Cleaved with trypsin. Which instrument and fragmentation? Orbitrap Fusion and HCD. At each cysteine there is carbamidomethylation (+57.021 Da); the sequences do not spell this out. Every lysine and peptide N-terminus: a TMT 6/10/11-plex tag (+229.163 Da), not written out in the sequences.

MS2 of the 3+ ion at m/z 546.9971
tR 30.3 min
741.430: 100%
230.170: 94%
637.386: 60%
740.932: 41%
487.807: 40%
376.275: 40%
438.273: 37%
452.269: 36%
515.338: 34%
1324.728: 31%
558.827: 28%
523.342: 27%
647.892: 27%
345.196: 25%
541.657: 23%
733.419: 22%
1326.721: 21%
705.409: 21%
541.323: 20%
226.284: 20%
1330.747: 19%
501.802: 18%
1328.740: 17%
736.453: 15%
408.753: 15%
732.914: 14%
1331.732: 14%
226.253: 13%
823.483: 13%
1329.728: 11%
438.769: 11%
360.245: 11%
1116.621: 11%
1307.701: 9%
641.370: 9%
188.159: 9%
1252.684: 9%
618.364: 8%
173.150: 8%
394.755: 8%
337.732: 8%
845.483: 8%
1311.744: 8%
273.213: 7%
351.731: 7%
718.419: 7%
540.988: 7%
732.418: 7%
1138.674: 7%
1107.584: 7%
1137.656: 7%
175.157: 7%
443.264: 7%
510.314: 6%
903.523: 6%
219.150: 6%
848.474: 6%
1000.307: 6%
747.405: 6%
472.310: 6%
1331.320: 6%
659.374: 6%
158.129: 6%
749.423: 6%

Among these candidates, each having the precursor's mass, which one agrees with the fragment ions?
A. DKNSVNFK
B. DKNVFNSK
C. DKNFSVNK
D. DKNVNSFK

Candidate A: DKNSVNFK.

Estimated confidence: near certain, 99%
Interpreted peaks: 230.170 cleaved tag | 345.196 b1 | 351.731 b2++ | 376.275 y1 | 408.753 b3++ | 443.264 b4-H2O++ | 452.269 b4++ | 501.802 b5++ | 523.342 y2 | 540.988 prec-H2O+++ | 541.323 prec-NH3+++ | 541.657 prec-NH3+++ isotope | 558.827 b6++ | 637.386 y3 | 647.892 y7++ | 736.453 y4 | 823.483 y5 | 903.523 b4